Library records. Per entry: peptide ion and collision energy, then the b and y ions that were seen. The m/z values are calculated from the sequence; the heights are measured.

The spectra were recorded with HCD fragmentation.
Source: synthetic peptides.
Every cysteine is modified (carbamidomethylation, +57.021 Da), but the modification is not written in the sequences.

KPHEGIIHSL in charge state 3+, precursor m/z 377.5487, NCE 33
110.071 100 immonium H
132.102 22 y1
219.134 13 y2
226.155 10 b2
356.193 20 y3
453.246 10 y8++
469.277 5 y4
501.772 2 y9++
549.278 2 b5
639.382 5 y6
662.362 5 b6
768.425 5 y7
775.446 3 b7

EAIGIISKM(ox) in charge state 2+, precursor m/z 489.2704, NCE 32
166.053 16 y1
201.087 64 b2
247.636 1 y4++
294.148 42 y2
304.178 4 y5++
314.171 6 b3
371.193 10 b4
381.180 86 y3
389.231 4 y7++
484.277 3 b5
494.264 100 y4
607.348 20 y5
664.370 98 y6
777.454 17 y7
848.491 2 y8

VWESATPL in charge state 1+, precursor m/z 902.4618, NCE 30
229.155 100 y2
286.155 96 b2
330.202 46 y3
415.198 42 b3
502.230 15 b4
573.267 21 b5
674.314 29 b6

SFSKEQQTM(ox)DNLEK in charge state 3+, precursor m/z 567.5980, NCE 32
147.113 25 y1
235.108 43 b2
276.155 16 y2
322.140 3 b3
354.172 3 b6++
383.176 2 y6++
389.239 9 y3
418.201 2 b7++
433.700 6 y7++
450.235 1 b4
468.725 2 b8++
503.282 19 y4
579.277 4 b5
599.756 2 b10++
618.309 26 y5
690.327 14 y11++
707.336 9 b6
713.319 1 b12++
733.843 100 y12++
765.345 25 y6
807.377 7 y13++
835.394 3 b7
866.392 25 y7
994.451 6 y8
1122.510 4 y9
1251.552 9 y10

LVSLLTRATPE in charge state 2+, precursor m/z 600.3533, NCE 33
148.060 3 y1
213.160 38 b2
245.113 100 y2
300.192 13 b3
346.161 4 y3
413.276 2 b4
573.299 4 y5
674.347 21 y6
783.509 3 b7
787.431 28 y7
854.546 4 b8
900.515 10 y8
955.594 32 b9
987.547 81 y9
1086.615 4 y10

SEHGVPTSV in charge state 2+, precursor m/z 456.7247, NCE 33
118.086 36 y1
205.118 50 y2
217.082 2 b2
304.145 4 b6++
306.166 2 y3
354.141 14 b3
354.669 1 b7++
403.219 7 y4
411.162 61 b4
510.231 100 b5
607.283 4 b6
708.331 3 b7
795.363 3 b8

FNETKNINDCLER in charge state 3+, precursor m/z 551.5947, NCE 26
175.119 11 y1
262.119 46 b2
289.142 5 y4++
304.162 15 y2
346.655 6 y5++
391.161 8 b3
403.677 5 y6++
417.246 24 y3
460.219 4 y7++
481.241 3 b8++
492.209 2 b4
538.754 4 b9++
577.276 33 y4
581.288 23 y9++
620.304 2 b5
631.812 57 y10++
692.303 47 y5
696.333 100 y11++
734.347 11 b6
753.354 96 y12++
806.346 41 y6
847.431 5 b7
919.430 10 y7
1033.473 16 y8
1161.568 1 y9

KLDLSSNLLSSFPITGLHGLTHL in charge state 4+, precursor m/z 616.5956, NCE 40
132.102 12 y1
242.150 2 y4++
242.186 5 b2
269.161 46 y2
279.168 7 b5++
357.213 13 b3
370.208 23 y3
379.706 4 b7++
386.893 18 y11+++
395.732 5 y7++
424.243 5 y8++
436.248 9 b8++
470.297 16 b4
474.767 34 y9++
483.293 7 y4
492.790 2 b9++
531.309 14 y10++
536.306 4 b10++
540.314 41 y5
557.329 15 b5
579.835 100 y11++
636.351 3 y18+++
644.361 17 b6
653.369 13 y12++
677.373 41 y6
696.885 3 y13++
732.407 2 b21+++
740.401 16 y14++
758.404 87 b7
790.457 11 y7
837.459 2 b16++
847.478 24 y8
853.485 6 y16++
871.488 64 b8
948.526 52 y9
984.572 5 b9
1061.610 13 y10
1071.604 1 b10
1158.663 34 y11

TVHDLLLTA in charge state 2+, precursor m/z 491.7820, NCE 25
191.103 100 y2
201.123 3 b2
304.187 5 y3
338.182 4 b3
340.192 2 b6++
396.734 5 b7++
447.258 20 b8++
453.209 5 b4
566.293 19 b5
679.377 75 b6
792.461 81 b7
893.509 7 b8

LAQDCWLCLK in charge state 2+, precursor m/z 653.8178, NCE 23
147.113 14 y1
185.128 21 b2
260.197 12 y2
313.187 14 b3
420.228 38 y3
428.214 11 b4
440.214 2 y6++
533.312 21 y4
561.757 100 y8++
588.245 5 b5
597.276 34 y9++
719.391 17 y5
774.324 6 b6
879.422 22 y6
887.408 9 b7
994.448 52 y7
1047.439 6 b8
1122.507 30 y8
1160.523 7 b9
1193.544 11 y9